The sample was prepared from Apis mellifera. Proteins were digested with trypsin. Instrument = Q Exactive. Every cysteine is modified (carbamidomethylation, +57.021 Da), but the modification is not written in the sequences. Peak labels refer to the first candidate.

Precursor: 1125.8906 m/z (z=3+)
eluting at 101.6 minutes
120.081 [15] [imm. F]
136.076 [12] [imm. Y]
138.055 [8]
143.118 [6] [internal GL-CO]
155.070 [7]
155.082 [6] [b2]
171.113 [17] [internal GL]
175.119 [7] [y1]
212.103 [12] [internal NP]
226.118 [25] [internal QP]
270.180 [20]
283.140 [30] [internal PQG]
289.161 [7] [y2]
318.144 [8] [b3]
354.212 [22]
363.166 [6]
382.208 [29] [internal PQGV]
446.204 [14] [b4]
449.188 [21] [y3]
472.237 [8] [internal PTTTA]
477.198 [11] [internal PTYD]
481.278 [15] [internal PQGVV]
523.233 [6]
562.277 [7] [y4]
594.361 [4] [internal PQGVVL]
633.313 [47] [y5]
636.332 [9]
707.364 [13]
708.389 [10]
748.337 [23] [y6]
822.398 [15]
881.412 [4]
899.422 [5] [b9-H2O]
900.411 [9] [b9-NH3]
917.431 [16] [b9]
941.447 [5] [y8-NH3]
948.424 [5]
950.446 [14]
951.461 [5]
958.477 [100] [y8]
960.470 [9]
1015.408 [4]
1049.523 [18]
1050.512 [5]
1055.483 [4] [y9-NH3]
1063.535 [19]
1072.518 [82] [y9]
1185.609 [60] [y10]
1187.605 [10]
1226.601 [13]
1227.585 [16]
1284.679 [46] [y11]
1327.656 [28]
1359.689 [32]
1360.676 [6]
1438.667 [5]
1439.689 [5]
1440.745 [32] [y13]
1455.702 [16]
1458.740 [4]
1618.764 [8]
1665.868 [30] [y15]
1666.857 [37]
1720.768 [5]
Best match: GPYQPTTTAPTYDFGLPQGVVLNPLDAICNR - 99%
Modified residues: only the fixed ones
Formula: C151H231N39O47S
Monoisotopic mass: 3374.6605 Da
Precursor error: -3.1 ppm
Backbone bonds with an ion: 16 of 30
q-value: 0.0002
Observed mass: 3374.650 Da